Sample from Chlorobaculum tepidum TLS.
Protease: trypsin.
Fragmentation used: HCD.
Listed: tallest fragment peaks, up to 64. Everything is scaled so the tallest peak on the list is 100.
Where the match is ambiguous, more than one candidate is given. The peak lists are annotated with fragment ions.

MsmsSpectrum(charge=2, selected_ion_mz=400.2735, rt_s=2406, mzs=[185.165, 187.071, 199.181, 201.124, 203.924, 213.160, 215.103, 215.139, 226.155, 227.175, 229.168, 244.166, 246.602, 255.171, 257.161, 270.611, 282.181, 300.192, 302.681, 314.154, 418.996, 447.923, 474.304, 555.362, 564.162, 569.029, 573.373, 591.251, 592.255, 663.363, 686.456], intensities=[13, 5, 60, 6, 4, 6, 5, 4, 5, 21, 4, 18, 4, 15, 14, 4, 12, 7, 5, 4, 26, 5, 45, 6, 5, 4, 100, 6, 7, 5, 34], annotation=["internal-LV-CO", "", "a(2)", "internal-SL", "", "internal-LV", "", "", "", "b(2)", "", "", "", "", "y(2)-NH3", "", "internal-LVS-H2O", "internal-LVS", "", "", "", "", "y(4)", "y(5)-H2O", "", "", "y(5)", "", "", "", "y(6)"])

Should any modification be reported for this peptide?
No, none.

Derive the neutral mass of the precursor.
The calculation (m/z − 1.00728) × 2 returns 798.532 Da.

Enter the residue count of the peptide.
7 amino acid residues.

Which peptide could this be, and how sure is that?
ILVSLVR
Confidence: strong, 90%
Other candidates: n/a

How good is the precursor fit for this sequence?
Calculation gives m/z 400.2736, hence an error of -0.3 ppm.

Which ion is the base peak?
m/z 573.373, ion y(5), the last 5 residues (VSLVR), charge 1+.

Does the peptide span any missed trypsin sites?
No site was missed.